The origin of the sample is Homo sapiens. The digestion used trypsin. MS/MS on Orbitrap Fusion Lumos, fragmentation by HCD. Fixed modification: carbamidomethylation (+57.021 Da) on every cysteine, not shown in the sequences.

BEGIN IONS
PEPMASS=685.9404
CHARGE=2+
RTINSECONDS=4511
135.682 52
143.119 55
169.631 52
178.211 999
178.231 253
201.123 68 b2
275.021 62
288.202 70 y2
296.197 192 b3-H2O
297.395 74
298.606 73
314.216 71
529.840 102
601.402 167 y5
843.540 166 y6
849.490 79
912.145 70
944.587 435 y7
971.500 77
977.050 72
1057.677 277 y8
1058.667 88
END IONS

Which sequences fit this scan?
LSILTK[+114.0429]SLLLR
Posterior probability: 0.99

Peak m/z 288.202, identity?
m/z: 288.202 | Ion: y2 | Description: the last 2 residues (LR), charge 1+

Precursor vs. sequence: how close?
Calculation gives m/z 685.9401, hence an error of +0.4 ppm.